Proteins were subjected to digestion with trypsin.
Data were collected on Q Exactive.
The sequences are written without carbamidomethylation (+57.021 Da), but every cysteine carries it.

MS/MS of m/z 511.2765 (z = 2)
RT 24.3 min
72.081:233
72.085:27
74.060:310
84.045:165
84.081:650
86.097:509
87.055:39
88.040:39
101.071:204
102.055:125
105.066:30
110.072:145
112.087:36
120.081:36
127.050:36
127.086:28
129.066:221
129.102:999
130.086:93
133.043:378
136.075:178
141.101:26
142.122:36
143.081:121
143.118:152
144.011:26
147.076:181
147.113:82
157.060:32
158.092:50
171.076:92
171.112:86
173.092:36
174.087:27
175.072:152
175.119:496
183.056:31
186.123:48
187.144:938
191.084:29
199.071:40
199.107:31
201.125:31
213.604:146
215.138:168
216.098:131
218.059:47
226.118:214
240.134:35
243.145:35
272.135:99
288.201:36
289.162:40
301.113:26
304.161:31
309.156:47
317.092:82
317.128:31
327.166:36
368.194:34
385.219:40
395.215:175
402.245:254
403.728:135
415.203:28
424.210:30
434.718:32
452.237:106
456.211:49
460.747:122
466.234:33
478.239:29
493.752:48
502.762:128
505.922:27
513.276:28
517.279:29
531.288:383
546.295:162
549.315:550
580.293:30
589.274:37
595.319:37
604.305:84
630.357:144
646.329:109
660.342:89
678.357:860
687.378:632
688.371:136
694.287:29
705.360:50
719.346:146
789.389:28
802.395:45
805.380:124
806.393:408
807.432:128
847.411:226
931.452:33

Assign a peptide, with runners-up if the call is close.
TNKEFNLR (99%)

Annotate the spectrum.
74.060 = a1, 84.045 = imm E-H2O, 84.081 = imm K-NH3, 86.097 = imm L/I, 87.055 = imm N, 102.055 = imm E, 112.087 = imm R-NH3, 120.081 = imm F, 158.092 = y1-NH3, 175.119 = y1, 199.071 = b2-NH3, 216.098 = b2, 288.201 = y2, 327.166 = b3-NH3, 385.219 = y3-NH3, 395.215 = y6-NH3^2, 402.245 = y3, 403.728 = y6^2, 452.237 = y7-NH3^2, 456.211 = b4-NH3, 460.747 = y7^2, 502.762 = precursor-NH3^2, 549.315 = y4, 660.342 = y5-H2O, 678.357 = y5

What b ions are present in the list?
b2.

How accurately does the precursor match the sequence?
The theoretical m/z is 511.2749, which gives an error of +3.1 ppm.

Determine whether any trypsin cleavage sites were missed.
The enzyme failed to cut after K3, giving a count of 1.

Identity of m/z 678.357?
The peak at m/z 678.357 is the ion y5, which here means the last 5 residues (EFNLR), charge 1+.